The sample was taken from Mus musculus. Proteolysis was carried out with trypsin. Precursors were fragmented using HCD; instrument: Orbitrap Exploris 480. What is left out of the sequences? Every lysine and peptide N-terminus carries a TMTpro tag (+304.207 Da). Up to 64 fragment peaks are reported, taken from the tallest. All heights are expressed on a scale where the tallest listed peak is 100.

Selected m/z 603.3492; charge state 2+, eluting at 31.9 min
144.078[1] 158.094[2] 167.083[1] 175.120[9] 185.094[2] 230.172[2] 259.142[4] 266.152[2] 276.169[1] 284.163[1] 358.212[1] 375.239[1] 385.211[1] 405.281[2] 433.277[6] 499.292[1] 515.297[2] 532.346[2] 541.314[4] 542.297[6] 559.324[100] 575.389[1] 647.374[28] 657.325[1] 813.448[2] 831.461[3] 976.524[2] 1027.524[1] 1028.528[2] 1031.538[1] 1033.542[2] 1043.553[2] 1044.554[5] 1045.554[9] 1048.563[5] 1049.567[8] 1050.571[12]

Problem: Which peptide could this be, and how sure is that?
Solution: {"QVDPSVTR": "confident"}

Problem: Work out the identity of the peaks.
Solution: y1-NH3+ at 158.094; internal PS-H2O at 167.083; y1+ at 175.120; internal PS at 185.094; y2-NH3+ at 259.142; internal PSV-H2O at 266.152; y2+ at 276.169; internal PSV at 284.163; y3-NH3+ at 358.212; y3+ at 375.239; internal PSVT at 385.211; a1+ at 405.281; b1+ at 433.277; b2+ at 532.346; y5-H2O+ at 541.314; y5-NH3+ at 542.297; y5+ at 559.324; b3+ at 647.374; y6-NH3+ at 657.325; b5-H2O+ at 813.448; b5+ at 831.461

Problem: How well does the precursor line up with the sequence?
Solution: +8.5 ppm, based on a calculated m/z of 603.3441.